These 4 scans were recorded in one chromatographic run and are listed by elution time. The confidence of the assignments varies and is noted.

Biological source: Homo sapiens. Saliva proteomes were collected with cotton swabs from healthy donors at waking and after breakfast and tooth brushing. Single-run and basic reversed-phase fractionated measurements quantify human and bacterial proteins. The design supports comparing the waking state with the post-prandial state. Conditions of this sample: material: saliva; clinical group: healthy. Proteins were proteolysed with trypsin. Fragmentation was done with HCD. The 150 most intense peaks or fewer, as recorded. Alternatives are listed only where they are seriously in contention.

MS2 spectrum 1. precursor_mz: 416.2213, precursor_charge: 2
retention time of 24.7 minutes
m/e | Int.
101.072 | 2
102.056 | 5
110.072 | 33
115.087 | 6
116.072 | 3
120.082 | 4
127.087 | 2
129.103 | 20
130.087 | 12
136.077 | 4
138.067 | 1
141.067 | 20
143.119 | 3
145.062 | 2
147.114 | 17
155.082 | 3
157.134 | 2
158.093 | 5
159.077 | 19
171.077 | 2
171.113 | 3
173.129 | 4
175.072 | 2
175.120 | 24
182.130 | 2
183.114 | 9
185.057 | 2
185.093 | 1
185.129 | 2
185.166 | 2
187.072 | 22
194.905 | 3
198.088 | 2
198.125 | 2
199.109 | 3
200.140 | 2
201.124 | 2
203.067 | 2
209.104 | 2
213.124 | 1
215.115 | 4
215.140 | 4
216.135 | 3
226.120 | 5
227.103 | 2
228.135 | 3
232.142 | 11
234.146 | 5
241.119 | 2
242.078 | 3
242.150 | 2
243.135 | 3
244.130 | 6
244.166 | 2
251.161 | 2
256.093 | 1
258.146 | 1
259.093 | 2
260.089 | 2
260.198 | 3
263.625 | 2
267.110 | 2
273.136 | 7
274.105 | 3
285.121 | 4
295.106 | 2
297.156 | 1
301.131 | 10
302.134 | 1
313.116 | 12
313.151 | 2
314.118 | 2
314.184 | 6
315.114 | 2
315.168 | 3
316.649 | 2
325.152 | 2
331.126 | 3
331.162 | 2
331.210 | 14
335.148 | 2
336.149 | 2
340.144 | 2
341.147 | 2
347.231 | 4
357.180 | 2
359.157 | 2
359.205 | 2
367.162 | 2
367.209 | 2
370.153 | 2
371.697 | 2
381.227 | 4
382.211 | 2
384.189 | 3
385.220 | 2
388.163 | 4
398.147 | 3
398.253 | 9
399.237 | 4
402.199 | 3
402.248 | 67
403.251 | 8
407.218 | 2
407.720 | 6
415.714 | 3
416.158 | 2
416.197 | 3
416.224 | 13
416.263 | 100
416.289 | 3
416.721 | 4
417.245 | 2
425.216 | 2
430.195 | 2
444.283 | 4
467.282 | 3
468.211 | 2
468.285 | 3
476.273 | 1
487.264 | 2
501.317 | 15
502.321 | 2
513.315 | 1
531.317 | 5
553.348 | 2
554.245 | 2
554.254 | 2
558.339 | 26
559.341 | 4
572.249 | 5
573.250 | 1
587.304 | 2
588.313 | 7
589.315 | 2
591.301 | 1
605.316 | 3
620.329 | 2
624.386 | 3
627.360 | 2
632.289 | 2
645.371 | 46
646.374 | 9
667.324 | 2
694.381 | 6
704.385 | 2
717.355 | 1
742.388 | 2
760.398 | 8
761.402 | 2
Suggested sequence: Q(deam)GSGVAVGR
Assignment confidence: 99%
Elemental formula: C33H58N12O13 | Calculated monoisotopic mass: 830.4246 Da
Explained peaks:
  175.120 y1 +R
  232.142 y2 +G
  331.210 y3 +V
  402.248 y4 +A
  501.317 y5 +V
  251.161 y5 2+
  558.339 y6 +G
  645.371 y7 +S
  187.072 b2 +Q(deam)G
  274.105 b3 +S
  331.126 b4 +G
  430.195 b5 +V
  158.093 y1-NH3
  215.115 y2-NH3
  314.184 y3-NH3
  385.220 y4-NH3
  627.360 y7-H2O
  256.093 b3-H2O
  313.116 b4-H2O
  102.056 a1
  159.077 a2
  402.199 a5
  407.218 precursor-H2O 2+
  416.224 precursor 2+
  143.119 internal-VA-CO
  145.062 internal-GS
  171.113 internal-VA
  226.120 internal-SGV-H2O
  228.135 internal-GVA
  244.130 internal-SGV
  315.168 internal-SGVA
  314.118 b4-H2O iso1
  403.251 y4 iso1
  502.321 y5 iso1
  559.341 y6 iso1
  646.374 y7 iso1

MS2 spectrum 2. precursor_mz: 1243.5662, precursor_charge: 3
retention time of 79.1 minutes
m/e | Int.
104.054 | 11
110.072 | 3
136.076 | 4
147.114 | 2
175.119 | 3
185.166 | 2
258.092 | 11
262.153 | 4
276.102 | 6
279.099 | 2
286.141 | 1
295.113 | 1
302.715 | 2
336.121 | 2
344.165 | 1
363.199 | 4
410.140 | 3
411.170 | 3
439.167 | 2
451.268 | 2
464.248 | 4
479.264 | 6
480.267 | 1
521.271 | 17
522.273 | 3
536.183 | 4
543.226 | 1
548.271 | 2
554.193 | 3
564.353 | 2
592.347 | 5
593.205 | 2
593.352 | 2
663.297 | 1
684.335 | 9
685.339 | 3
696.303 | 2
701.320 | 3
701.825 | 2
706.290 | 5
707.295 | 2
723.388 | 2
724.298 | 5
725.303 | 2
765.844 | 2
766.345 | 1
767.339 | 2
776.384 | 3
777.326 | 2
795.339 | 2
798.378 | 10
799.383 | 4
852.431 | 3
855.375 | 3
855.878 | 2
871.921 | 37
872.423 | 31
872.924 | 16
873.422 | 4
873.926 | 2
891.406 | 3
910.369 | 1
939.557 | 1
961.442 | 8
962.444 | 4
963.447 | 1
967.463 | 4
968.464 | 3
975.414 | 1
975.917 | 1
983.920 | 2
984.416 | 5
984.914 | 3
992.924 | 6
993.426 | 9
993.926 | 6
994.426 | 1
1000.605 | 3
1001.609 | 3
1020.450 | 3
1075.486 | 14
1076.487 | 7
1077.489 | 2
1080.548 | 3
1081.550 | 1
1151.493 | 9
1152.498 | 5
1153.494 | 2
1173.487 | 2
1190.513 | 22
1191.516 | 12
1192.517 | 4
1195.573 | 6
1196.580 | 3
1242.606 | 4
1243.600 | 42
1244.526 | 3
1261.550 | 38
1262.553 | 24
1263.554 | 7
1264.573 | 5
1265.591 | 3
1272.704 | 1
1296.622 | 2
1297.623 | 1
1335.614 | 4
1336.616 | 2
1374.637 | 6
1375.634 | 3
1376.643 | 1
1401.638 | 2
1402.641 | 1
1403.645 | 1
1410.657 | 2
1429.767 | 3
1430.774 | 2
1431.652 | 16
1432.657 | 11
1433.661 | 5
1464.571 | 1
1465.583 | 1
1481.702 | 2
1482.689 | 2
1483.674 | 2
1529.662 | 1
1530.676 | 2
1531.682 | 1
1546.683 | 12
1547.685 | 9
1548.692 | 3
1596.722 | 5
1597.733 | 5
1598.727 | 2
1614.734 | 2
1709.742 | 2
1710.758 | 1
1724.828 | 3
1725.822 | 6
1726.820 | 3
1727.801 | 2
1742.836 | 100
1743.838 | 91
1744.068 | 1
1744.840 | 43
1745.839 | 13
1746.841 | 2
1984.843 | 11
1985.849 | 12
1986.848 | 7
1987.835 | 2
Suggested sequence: QKSKSSQSSTLSHSN(deam)RGSMYDGLADNYNYGTTSR
Assignment confidence: 25%
Could also be: QKSKSSQ(deam)SSTLSHSNRGSMYDGLADNYNYGTTSR (prob. 25%); Q(deam)KSKSSQSSTLSHSNRGSMYDGLADNYNYGTTSR (prob. 20%); QKSKSSQSSTLSHSNRGSMYDGLADNYNYGTTSR picked at isotope +1 (prob. 15%)
Explained peaks for the first candidate:
  175.119 y1 +R
  262.153 y2 +S
  363.199 y3 +T
  464.248 y4 +T
  521.271 y5 +G
  684.335 y6 +Y
  798.378 y7 +N
  961.442 y8 +Y
  1075.486 y9 +N
  1190.513 y10 +D
  1261.550 y11 +A
  1374.637 y12 +L
  1431.652 y13 +G
  1546.683 y14 +D
  1709.742 y15 +Y
  855.375 y15 2+
  1984.843 y18 +GSM
  992.924 y18 2+
  1173.487 y10-NH3
  1529.662 y14-NH3
  983.920 y18-H2O 2+
  984.416 y18-NH3 2+
  258.092 internal-GSM-H2O
  276.102 internal-GSM
  279.099 internal-YD
  286.141 internal-DGL
  295.113 internal-MY
  336.121 internal-YDG
  410.140 internal-MYD
  439.167 internal-GSMY
  104.054 immonium M
  110.072 immonium H
  136.076 immonium Y
  522.273 y5 iso1
  685.339 y6 iso1
  799.383 y7 iso1
  855.878 y15 2+ iso1
  962.444 y8 iso1
  963.447 y8 iso2
  984.914 y18-NH3 2+ iso1
  993.426 y18 2+ iso1
  993.926 y18 2+ iso2
  994.426 y18 2+ iso3
  1076.487 y9 iso1
  1077.489 y9 iso2
  1191.516 y10 iso1
  1192.517 y10 iso2
  1262.553 y11 iso1
  1263.554 y11 iso2
  1375.634 y12 iso1
  1376.643 y12 iso2
  1432.657 y13 iso1
  1433.661 y13 iso2
  1547.685 y14 iso1
  1548.692 y14 iso2
  1710.758 y15 iso1
  1985.849 y18 iso1
  1986.848 y18 iso2
  1987.835 y18 iso3

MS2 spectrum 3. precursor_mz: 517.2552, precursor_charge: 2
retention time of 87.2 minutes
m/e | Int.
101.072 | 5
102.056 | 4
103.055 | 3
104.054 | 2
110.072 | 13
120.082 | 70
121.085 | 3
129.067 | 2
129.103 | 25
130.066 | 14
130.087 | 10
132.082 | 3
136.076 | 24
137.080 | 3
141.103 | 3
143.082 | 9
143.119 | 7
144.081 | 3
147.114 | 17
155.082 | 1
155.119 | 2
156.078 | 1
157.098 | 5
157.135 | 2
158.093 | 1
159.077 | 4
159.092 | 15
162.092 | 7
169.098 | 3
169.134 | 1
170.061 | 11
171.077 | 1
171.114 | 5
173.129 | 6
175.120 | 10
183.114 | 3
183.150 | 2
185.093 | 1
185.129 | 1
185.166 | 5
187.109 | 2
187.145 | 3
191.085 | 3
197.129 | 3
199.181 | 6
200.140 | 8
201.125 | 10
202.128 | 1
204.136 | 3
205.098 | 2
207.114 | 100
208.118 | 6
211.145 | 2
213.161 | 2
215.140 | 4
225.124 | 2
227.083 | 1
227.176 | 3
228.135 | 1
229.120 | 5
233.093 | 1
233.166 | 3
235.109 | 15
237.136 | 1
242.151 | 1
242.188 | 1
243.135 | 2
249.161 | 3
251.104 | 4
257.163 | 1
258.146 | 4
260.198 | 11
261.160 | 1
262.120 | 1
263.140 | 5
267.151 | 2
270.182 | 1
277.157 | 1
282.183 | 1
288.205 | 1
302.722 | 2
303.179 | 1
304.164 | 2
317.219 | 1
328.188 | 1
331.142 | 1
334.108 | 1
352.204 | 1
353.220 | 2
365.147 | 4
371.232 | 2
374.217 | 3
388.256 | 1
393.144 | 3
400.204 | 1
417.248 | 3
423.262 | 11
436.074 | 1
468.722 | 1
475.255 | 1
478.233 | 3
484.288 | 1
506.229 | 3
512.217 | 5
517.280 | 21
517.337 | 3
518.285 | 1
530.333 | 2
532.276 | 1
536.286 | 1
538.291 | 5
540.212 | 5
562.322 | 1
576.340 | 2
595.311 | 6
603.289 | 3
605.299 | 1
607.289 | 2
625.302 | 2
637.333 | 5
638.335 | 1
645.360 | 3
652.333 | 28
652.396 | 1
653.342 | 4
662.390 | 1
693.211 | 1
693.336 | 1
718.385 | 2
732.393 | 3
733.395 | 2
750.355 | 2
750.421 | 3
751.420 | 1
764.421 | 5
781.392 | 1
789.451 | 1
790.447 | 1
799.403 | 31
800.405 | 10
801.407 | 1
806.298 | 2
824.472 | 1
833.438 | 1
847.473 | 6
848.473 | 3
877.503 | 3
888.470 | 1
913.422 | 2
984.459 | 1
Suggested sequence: SFFGGN(deam)YIK
Assignment confidence: 99%
Elemental formula: C50H68N10O14 | Calculated monoisotopic mass: 1032.4916 Da
Explained peaks:
  147.114 y1 +K
  260.198 y2 +I
  423.262 y3 +Y
  538.291 y4 +N(deam)
  595.311 y5 +G
  652.333 y6 +G
  799.403 y7 +F
  400.204 y7 2+
  235.109 b2 +SF
  129.103 y1-H2O
  130.087 y1-NH3
  242.188 y2-H2O
  207.114 a2
  205.098 internal-FG
  249.161 internal-YI-CO
  262.120 internal-FGG
  277.157 internal-YI
  393.144 internal-GGN(deam)Y
  120.082 immonium F
  136.076 immonium Y
  121.085 immonium F iso1
  137.080 immonium Y iso1
  208.118 a2 iso1
  653.342 y6 iso1
  800.405 y7 iso1
  801.407 y7 iso2

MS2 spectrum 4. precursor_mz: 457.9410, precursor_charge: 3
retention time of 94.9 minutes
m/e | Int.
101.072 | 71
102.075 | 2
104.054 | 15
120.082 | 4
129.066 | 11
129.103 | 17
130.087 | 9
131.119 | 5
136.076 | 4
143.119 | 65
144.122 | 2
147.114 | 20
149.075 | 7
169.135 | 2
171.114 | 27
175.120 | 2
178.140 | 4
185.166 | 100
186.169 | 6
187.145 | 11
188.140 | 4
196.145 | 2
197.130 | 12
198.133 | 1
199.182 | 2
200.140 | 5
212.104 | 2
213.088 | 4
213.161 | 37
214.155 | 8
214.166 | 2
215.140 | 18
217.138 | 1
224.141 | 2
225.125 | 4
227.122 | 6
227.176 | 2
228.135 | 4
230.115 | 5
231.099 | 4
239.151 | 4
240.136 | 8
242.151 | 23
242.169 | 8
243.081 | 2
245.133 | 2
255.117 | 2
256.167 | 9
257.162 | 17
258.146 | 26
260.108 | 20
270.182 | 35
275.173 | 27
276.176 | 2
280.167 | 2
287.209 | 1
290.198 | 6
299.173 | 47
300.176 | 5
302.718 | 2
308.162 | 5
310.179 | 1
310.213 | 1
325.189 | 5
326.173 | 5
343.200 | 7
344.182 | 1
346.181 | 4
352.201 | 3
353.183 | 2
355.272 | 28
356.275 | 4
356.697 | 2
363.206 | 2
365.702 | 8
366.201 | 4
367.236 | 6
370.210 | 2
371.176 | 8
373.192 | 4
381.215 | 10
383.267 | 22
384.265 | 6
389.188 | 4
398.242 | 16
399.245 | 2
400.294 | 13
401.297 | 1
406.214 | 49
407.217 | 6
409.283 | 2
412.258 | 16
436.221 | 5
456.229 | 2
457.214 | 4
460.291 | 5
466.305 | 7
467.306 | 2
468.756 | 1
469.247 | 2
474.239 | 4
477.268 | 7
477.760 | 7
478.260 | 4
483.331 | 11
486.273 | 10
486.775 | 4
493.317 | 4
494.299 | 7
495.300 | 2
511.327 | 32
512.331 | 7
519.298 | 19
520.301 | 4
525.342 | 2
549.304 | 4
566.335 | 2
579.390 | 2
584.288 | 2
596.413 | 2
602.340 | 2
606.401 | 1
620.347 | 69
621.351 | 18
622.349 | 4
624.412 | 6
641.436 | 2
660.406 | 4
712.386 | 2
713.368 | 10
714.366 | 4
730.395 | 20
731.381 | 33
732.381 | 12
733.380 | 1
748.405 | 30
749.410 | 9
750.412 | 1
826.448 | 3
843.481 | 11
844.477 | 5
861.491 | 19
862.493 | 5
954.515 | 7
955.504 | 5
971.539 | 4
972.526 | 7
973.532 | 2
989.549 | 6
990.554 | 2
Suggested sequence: LVGIQIQTLMQK
Assignment confidence: 99%
Elemental formula: C61H110N16O17S | Calculated monoisotopic mass: 1370.7956 Da
Explained peaks:
  147.114 y1 +K
  275.173 y2 +Q
  406.214 y3 +M
  519.298 y4 +L
  620.347 y5 +T
  748.405 y6 +Q
  861.491 y7 +I
  989.549 y8 +Q
  213.161 b2 +LV
  270.182 b3 +G
  383.267 b4 +I
  511.327 b5 +Q
  624.412 b6 +I
  129.103 y1-H2O
  130.087 y1-NH3
  257.162 y2-H2O
  258.146 y2-NH3
  389.188 y3-NH3
  602.340 y5-H2O
  730.395 y6-H2O
  731.381 y6-NH3
  365.702 y6-H2O 2+
  843.481 y7-H2O
  971.539 y8-H2O
  972.526 y8-NH3
  486.273 y8-H2O 2+
  493.317 b5-H2O
  494.299 b5-NH3
  606.401 b6-H2O
  185.166 a2
  355.272 a4
  483.331 a5
  596.413 a6
  143.119 internal-GI-CO
  171.114 internal-GI
  187.145 internal-TL-CO
  197.130 internal-TL-H2O
  212.104 internal-QT-H2O
  214.155 internal-IQ-CO
  215.140 internal-TL
  217.138 internal-LM-CO
  230.115 internal-QT
  242.151 internal-IQ
  245.133 internal-LM
  260.108 internal-MQ
  299.173 internal-GIQ
  325.189 internal-IQT-H2O
  343.200 internal-IQT
  346.181 internal-TLM
  370.210 internal-QIQ
  373.192 internal-LMQ
  398.242 internal-VGIQ
  412.258 internal-GIQI
  474.239 internal-QTLM
  101.072 immonium Q
  104.054 immonium M
  102.075 immonium Q iso1
  144.122 internal-GI-CO iso1
  186.169 a2 iso1
  198.133 internal-TL-H2O iso1
  214.166 b2 iso1
  276.176 y2 iso1
  300.176 internal-GIQ iso1
  356.275 a4 iso1
  366.201 y6-H2O 2+ iso1
  399.245 internal-VGIQ iso1
  407.217 y3 iso1
  486.775 y8-H2O 2+ iso1
  495.300 b5-NH3 iso1
  512.331 b5 iso1
  520.301 y4 iso1
  621.351 y5 iso1
  622.349 y5 iso2
  732.381 y6-NH3 iso1
  733.380 y6-NH3 iso2
  749.410 y6 iso1
  750.412 y6 iso2
  844.477 y7-H2O iso1
  862.493 y7 iso1
  973.532 y8-NH3 iso1
  990.554 y8 iso1